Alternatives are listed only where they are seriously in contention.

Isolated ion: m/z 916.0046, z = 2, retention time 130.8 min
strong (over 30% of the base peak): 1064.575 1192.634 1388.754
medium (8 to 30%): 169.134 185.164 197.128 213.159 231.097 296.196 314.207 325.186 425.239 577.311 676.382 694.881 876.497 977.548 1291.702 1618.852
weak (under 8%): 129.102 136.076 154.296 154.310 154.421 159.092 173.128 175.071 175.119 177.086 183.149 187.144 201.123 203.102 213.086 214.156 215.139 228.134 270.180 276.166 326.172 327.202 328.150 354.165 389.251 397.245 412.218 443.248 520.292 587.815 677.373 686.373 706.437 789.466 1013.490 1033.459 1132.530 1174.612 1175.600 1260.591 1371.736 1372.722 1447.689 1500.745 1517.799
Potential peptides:
  VLTEPVQSTSLVGMLTR - confident
Modifications: none
Backbone bonds with an ion: 15 of 16
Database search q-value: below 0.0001
From protein: Protein phosphatase 1 regulatory subunit 21 (Ppp1r21, Q3TDD9)
Protein positions: 635-651
Organism: Mus musculus
Neutral mass: 1829.995 Da
Fragment matches: internal PV-CO = 169.134, internal SL-CO = 173.128, y1 = 175.119, a2 = 185.164, internal LT-CO = 187.144, internal PV = 197.128, internal SL = 201.123, internal TE-CO = 203.102, internal TE-H2O = 213.086, b2 = 213.159, internal LT = 215.139, internal VQ = 228.134, internal TE = 231.097, internal LVG = 270.180, y2 = 276.166, b3-H2O = 296.196, b3 = 314.207, internal PVQ = 325.186, internal EPV = 326.172, internal TEP = 328.150, y3 = 389.251, internal PVQS = 412.218, b4-H2O = 425.239, b4 = 443.248, y4 = 520.292, y5 = 577.311, y11-H2O^2 = 587.815, y6 = 676.382, y13-NH3^2 = 686.373, y13^2 = 694.881, y7 = 789.466, y8 = 876.497, y9 = 977.548, y10 = 1064.575, y11-NH3 = 1175.600, y11 = 1192.634, y12 = 1291.702, y13-NH3 = 1371.736, y13 = 1388.754, y14 = 1517.799, y15 = 1618.852

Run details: The origin of the sample is Mus musculus. The proteins had been digested by trypsin. Acquired on Q Exactive Plus with HCD.